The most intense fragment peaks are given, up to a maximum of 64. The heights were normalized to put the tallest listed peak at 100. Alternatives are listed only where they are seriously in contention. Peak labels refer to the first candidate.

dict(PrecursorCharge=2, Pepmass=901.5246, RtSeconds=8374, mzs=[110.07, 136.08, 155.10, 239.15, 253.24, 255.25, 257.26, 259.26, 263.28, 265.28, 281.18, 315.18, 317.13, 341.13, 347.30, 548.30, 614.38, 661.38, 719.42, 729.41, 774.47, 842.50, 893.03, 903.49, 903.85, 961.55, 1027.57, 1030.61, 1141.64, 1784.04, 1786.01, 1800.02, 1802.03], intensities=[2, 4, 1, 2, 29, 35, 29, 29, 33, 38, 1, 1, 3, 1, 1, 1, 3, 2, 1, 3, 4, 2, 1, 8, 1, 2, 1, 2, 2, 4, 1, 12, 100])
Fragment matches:
- y2+ +YK(+304.21), 614.38
- y3+ +D, 729.41
- y4+ +L, 842.50
- y6+ +LW, 1141.64
- b2+ +(+304.21)-EN, 548.30
- b3+ +I, 661.38
- b4+ +L, 774.47
- precursor-NH3++, 893.03
- precursor+, 1802.03
- imm. Y, 136.08
Potential peptides: {"(+304.21)-ENILWLDYK(+304.21)": "85%", "other": "15%"}
PTMs: a TMTpro tag on the N-terminus and a TMTpro tag on K9
Elemental formula: C73[13C]14H134N14[15N]4O22
Theoretical neutral mass: 1801.0271 Da
Error: +4.2 ppm
Bonds covered: 6 of 8
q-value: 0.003
Observed mass: 1801.035 Da
Termini: one end was not made by the enzyme
Order not fixed by the main ion series: E1-N2, Y8-K9

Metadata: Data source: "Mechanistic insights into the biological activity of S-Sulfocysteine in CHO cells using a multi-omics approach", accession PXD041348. Sample origin: Cricetulus griseus. Digestion protease: trypsin. Spectra from timsTOF Pro.